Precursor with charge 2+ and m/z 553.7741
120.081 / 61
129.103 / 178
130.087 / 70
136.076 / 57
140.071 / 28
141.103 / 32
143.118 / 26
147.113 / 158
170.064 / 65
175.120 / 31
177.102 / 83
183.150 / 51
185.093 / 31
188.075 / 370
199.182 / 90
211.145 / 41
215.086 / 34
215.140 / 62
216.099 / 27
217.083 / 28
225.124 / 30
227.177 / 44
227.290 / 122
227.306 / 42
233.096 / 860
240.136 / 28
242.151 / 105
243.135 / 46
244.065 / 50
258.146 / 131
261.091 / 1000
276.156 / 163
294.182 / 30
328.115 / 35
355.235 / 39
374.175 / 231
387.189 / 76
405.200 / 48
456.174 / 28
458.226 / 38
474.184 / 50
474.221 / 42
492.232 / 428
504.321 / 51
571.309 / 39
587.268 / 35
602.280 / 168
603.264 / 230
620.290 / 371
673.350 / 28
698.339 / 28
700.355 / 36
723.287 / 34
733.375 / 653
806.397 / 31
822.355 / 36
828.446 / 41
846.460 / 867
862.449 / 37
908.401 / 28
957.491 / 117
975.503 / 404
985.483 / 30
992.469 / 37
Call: MELLQSEEK
Confidence: very strong, 99%
Formula: C46H79N11O18S; Precursor mass error: +1.0 ppm; Share of listed intensity explained: 80%; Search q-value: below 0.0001; From protein: Nucleolar complex-associated protein 3 (NOC3, F4IDJ0); Organism: Arabidopsis thaliana; Neutral mass: 1105.534 Da
Assignments:
ion	m/z
y1-H2O	129.103
y1-NH3	130.087
y1	147.113
int LL-CO	199.182
int EL-CO	215.140
int QS	216.099
int SE	217.083
int EL-H2O	225.124
int LL	227.177
a2	233.096
int LQ	242.151
int EL	243.135
y2-H2O	258.146
b2	261.091
y2	276.156
int LLQ	355.235
b3	374.175
y3-H2O	387.189
y3	405.200
int LQSE	458.226
int QSEE	474.184
y4-H2O	474.221
y4	492.232
y5-H2O	602.280
y5-NH3	603.264
y5	620.290
y6	733.375
y7-H2O	828.446
y7	846.460
y8-H2O	957.491
y8	975.503

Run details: organism=Arabidopsis thaliana. Sample conditions: strain: Col-0; material: seedlings, 7-day-old; extract: streptavidin pull-down of biotinylated proteins, on-bead trypsin digest. Enzymatic digestion was performed using trypsin. Instrument used: Orbitrap Exploris 480. Fragmentation used: HCD.